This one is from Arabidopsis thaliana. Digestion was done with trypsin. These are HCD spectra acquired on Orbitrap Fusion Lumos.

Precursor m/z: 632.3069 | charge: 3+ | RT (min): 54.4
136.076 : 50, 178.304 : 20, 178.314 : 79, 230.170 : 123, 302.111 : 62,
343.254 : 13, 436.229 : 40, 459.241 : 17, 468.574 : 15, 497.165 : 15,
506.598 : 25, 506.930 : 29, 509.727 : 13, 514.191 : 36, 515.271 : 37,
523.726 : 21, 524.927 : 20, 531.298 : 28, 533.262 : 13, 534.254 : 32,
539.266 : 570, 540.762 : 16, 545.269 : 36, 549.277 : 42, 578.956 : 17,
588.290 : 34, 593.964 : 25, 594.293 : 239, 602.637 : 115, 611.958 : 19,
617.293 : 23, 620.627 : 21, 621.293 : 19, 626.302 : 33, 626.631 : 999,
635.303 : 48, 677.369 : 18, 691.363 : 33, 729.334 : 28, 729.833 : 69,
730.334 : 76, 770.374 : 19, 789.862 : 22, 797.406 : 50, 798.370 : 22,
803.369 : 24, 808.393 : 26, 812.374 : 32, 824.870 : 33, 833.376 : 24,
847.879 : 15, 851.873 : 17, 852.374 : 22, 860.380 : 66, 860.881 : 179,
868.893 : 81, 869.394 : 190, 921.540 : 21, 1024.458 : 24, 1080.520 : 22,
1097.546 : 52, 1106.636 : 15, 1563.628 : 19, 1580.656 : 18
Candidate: (tmt)-SGC(cam)TYPEK(tmt)PDFN with a sodium ion in place of a proton (+21.982 Da) (unlocalised) (confidence 0.75)
Peak annotations:
ion	m/z
immonium Y	136.076
cleaved tag	230.170
y(5)(2+)	436.229
y(4)-NH3	497.165
y(4)	514.191
b(3)	534.254
y(7)-NH3(2+)	540.762
y(7)(2+)	549.277
b(4)-H2O	617.293
prec-H2O(3+)	626.302
prec-NH3(3+)	626.631
b(4)	635.303
b(8)(2+)	691.363
a(5)	770.374
y(11)(2+)	789.862
b(5)	798.370
b(10)(2+)	808.393
b(7)	1024.458
y(7)-NH3	1080.520
y(7)	1097.546